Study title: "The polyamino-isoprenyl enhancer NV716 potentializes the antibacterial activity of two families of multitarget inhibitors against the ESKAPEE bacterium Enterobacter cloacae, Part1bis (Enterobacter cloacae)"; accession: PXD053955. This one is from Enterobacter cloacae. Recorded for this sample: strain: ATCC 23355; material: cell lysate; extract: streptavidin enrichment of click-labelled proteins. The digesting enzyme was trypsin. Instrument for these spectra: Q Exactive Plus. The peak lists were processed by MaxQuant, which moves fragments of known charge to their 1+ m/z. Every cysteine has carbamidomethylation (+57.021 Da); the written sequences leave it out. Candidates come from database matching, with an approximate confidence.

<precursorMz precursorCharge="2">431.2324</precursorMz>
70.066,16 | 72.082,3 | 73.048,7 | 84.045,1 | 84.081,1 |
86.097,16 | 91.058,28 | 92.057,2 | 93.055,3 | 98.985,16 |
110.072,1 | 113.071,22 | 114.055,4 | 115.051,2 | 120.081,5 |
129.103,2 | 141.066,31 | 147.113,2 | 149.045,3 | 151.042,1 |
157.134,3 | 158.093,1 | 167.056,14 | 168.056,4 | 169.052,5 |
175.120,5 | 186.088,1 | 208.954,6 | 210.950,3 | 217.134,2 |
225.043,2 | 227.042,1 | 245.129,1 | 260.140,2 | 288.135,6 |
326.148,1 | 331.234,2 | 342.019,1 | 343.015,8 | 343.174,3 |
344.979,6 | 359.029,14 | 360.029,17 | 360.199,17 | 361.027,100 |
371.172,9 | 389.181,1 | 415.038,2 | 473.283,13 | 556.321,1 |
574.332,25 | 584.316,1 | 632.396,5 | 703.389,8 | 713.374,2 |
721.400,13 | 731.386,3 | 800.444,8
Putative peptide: (+43.01)-PFTLGQR (highly likely)
Precursor mass error: -0.2 ppm | Bonds covered: 5 of 6 | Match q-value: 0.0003 | Species: Enterobacter cloacae | Order not fixed by the main ion series: G5-Q6
Fragment ions:
| m/z | ion |
|---|---|
| 175.12 | y1 |
| 360.20 | y3 |
| 473.28 | y4 |
| 574.33 | y5 |
| 721.40 | y6 |
| 141.07 | b1 |
| 288.14 | b2 |
| 389.18 | b3 |
| 158.09 | y1-NH3 |
| 343.17 | y3-NH3 |
| 556.32 | y5-H2O |
| 703.39 | y6-H2O |
| 371.17 | b3-H2O |
| 113.07 | a1 |
| 260.14 | a2 |
| 186.09 | int(GQ) |
| 70.07 | imm. P |
| 84.05 | imm. Q-NH3 |
| 86.10 | imm. L/I |
| 120.08 | imm. F |